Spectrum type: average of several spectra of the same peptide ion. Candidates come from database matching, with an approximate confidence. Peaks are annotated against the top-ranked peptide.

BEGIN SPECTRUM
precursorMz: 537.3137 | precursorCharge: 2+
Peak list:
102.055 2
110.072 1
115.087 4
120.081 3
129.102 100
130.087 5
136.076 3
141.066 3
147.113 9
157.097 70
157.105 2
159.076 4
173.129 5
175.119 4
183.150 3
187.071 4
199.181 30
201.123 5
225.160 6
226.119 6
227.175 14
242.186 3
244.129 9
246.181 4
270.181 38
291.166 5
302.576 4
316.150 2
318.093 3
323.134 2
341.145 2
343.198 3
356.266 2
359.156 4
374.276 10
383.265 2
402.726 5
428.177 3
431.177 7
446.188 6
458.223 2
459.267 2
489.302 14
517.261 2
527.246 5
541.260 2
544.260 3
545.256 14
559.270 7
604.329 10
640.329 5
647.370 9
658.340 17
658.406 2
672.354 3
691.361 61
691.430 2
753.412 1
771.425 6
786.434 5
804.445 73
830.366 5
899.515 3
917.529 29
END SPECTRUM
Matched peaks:
147.113 → y1
246.181 → y2
374.276 → y3
489.302 → y4
604.329 → y5
691.361 → y6
804.445 → y7
402.726 → y7^2
917.529 → y8
459.267 → y8^2
157.097 → b1
270.181 → b2
383.265 → b3
130.087 → y1-NH3
356.266 → y3-H2O
786.434 → y7-H2O
899.515 → y8-H2O
129.102 → a1
242.186 → a2
173.129 → int LS-CO
199.181 → int IL-CO
201.123 → int LS
227.175 → int IL
244.129 → int DK
316.150 → int LSD
318.093 → int SDD
343.198 → int DKV
359.156 → int DDK
431.177 → int LSDD
446.188 → int SDDK
458.223 → int DDKV
Proposed sequence: [Carbamyl]-IILSDDKVK
P(correct): 99%
Modifications: carbamylation on the N-terminus
Protein's organism: Escherichia coli
Residues the ladder does not order: none

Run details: Derived from Escherichia coli. Fragmentation method: HCD.